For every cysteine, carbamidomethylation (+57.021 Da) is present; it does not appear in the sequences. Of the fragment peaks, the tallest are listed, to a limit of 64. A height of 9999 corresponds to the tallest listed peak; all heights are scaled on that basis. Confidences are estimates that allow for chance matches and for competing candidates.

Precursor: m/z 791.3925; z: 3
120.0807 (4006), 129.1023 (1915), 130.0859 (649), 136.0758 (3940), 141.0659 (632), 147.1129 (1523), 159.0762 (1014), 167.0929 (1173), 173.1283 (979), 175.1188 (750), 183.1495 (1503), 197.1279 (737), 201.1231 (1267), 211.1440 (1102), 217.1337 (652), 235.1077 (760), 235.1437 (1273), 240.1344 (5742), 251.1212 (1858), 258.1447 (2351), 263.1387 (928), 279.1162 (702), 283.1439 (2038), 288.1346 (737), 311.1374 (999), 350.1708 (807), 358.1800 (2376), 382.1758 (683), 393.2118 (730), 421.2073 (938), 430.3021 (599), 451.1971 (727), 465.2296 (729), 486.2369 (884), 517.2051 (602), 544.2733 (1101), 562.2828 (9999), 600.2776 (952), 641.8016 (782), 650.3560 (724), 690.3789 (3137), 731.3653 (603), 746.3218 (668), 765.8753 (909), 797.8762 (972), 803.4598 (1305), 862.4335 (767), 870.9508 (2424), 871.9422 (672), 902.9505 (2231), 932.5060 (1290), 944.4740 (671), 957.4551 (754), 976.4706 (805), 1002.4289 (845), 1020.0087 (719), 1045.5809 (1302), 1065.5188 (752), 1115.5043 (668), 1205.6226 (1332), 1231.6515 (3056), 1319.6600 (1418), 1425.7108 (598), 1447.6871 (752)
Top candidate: ASVYFPLM(ox)QNCLEIKPGSSSK - 0.99
Theoretical neutral mass: 2371.1552 Da
Precursor error: +0.2 ppm
Intensity explained: 71%
Backbone bonds with an ion: 14 of 20
Protein match: Tudor domain-containing protein 6 (TDRD6, O60522)
Residues: 745-765
Species: Homo sapiens
Annotated peaks:
120.0807 → imm F
129.1023 → y1-H2O
130.0859 → y1-NH3
136.0758 → imm Y
141.0659 → b2-H2O
147.1129 → y1
159.0762 → b2
183.1495 → internal PL-CO
211.1440 → internal PL
235.1437 → internal VY-CO
240.1344 → b3-H2O
258.1447 → b3
263.1387 → internal VY
283.1439 → internal YF-CO
311.1374 → internal YF
350.1708 → internal SVY
358.1800 → internal PLM(ox)
393.2118 → a4
421.2073 → b4
465.2296 → y5
486.2369 → internal PLM(ox)Q
517.2051 → internal NCLE
544.2733 → y6-H2O
562.2828 → y6
600.2776 → internal PLM(ox)QN
690.3789 → y7
797.8762 → y14²⁺
803.4598 → y8
870.9508 → y16-CH4SO²⁺
902.9505 → y16²⁺
932.5060 → y9
1045.5809 → y10
1205.6226 → y11
1319.6600 → y12

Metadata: organism=Homo sapiens. The protein sample was treated with trypsin for digestion. Fragmentation: HCD.